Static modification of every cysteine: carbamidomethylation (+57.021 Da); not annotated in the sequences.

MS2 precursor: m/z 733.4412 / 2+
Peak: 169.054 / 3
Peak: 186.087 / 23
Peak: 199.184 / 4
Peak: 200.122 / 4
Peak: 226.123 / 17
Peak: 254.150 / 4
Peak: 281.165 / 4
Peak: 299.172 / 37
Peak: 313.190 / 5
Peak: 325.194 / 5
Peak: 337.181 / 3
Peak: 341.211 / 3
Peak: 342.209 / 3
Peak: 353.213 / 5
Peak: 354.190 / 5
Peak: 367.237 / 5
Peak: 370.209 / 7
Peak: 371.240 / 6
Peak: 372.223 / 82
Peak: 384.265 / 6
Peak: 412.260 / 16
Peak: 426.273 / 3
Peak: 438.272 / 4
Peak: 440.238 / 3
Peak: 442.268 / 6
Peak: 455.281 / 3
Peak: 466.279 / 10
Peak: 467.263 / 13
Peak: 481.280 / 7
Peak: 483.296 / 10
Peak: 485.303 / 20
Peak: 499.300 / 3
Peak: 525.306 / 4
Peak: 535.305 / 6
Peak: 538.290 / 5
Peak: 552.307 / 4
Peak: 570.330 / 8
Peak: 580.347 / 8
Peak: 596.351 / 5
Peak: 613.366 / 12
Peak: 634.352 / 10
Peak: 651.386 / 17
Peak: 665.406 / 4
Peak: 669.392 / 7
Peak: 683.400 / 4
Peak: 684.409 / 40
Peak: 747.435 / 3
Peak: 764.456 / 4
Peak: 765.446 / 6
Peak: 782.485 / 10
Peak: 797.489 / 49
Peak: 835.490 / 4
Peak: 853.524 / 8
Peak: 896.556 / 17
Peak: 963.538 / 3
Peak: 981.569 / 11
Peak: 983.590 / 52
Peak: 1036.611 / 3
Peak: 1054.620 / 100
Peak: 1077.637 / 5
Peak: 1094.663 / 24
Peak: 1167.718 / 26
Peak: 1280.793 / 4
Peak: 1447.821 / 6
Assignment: ANLIASVLAQIPQK (confident)
Elemental formula: C66H116N18O19
Error: +1.0 ppm
Share of listed intensity explained: 79%
Cleavages seen: 10 of 13
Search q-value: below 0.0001
Protein match: UDP-glucuronosyltransferase 2A3 (Ugt2a3, Q8BWQ1)
Protein positions: 321-334
Taxon: Mus musculus
Residues whose order the peaks leave open: A1-N2, P12-K14
Annotation:
Peak: 169.054 / 3 ?
Peak: 186.087 / 23 b2
Peak: 199.184 / 4 ?
Peak: 200.122 / 4 ?
Peak: 226.123 / 17 ?
Peak: 254.150 / 4 ?
Peak: 281.165 / 4 b3-H2O
Peak: 299.172 / 37 b3
Peak: 313.190 / 5 internal LAQ
Peak: 325.194 / 5 ?
Peak: 337.181 / 3 ?
Peak: 341.211 / 3 ?
Peak: 342.209 / 3 ?
Peak: 353.213 / 5 ?
Peak: 354.190 / 5 ?
Peak: 367.237 / 5 ?
Peak: 370.209 / 7 ?
Peak: 371.240 / 6 ?
Peak: 372.223 / 82 y3
Peak: 384.265 / 6 ?
Peak: 412.260 / 16 b4
Peak: 426.273 / 3 internal LAQI
Peak: 438.272 / 4 ?
Peak: 440.238 / 3 ?
Peak: 442.268 / 6 ?
Peak: 455.281 / 3 ?
Peak: 466.279 / 10 ?
Peak: 467.263 / 13 internal QIPQ
Peak: 481.280 / 7 ?
Peak: 483.296 / 10 b5
Peak: 485.303 / 20 y4
Peak: 499.300 / 3 ?
Peak: 525.306 / 4 ?
Peak: 535.305 / 6 ?
Peak: 538.290 / 5 ?
Peak: 552.307 / 4 b6-H2O
Peak: 570.330 / 8 b6
Peak: 580.347 / 8 ?
Peak: 596.351 / 5 y5-NH3
Peak: 613.366 / 12 y5
Peak: 634.352 / 10 ?
Peak: 651.386 / 17 b7-H2O
Peak: 665.406 / 4 ?
Peak: 669.392 / 7 b7
Peak: 683.400 / 4 ?
Peak: 684.409 / 40 y6
Peak: 747.435 / 3 ?
Peak: 764.456 / 4 b8-H2O
Peak: 765.446 / 6 b8-NH3
Peak: 782.485 / 10 b8
Peak: 797.489 / 49 y7
Peak: 835.490 / 4 b9-H2O
Peak: 853.524 / 8 b9
Peak: 896.556 / 17 y8
Peak: 963.538 / 3 ?
Peak: 981.569 / 11 b10
Peak: 983.590 / 52 y9
Peak: 1036.611 / 3 y10-H2O
Peak: 1054.620 / 100 y10
Peak: 1077.637 / 5 b11-NH3
Peak: 1094.663 / 24 b11
Peak: 1167.718 / 26 y11
Peak: 1280.793 / 4 y12
Peak: 1447.821 / 6 ?

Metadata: The sample was obtained from Mus musculus. The enzyme used for digestion was trypsin. Instrument = TripleTOF 5600.